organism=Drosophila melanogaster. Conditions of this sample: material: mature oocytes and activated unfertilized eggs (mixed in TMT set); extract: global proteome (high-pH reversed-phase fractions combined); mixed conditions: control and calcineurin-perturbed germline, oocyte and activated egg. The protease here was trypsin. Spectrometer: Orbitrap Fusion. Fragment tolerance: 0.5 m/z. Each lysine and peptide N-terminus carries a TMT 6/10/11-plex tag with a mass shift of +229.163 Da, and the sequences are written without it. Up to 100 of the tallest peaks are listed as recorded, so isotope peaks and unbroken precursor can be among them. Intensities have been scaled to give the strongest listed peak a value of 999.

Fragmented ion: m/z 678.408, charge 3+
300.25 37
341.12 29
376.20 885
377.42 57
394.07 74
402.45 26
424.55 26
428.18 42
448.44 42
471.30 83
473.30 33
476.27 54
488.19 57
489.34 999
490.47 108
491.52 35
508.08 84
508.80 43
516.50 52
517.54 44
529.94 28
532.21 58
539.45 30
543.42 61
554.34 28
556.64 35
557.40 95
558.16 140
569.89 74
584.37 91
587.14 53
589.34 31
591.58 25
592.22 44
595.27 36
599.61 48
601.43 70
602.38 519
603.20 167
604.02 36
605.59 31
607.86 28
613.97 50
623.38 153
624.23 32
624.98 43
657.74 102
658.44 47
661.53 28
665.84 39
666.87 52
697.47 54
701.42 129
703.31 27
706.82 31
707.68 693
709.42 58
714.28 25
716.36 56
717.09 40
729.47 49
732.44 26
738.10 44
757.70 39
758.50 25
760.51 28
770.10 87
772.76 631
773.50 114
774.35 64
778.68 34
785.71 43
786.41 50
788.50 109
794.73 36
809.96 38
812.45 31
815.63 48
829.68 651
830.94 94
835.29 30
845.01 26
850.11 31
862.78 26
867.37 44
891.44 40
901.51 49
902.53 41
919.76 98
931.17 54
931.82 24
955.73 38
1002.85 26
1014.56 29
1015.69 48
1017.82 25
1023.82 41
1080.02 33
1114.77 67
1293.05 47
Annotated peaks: [(376.20, "y1"), (489.34, "y2"), (602.38, "y3"), (701.42, "y4"), (788.50, "y5"), (919.76, "y6"), (729.47, "b5"), (508.08, "b9++"), (623.38, "b11++"), (772.76, "b14++"), (829.68, "b15++"), (584.37, "y3-H2O"), (657.74, "b12-H2O++"), (707.68, "b13-H2O++"), (558.16, "b10++ or y9-H2O++"), (490.47, "y2 13C"), (603.20, "y3 13C")]
Sequences that fit:
1. SLGIETAGGVMSVLIK [0.99]
Calculated mass: 2032.2008 Da
Bonds covered: 8 of 15
Protein's organism: Drosophila melanogaster
Measured neutral mass: 2032.202 Da
Order not fixed by the main ion series: S1-E5, T6-G9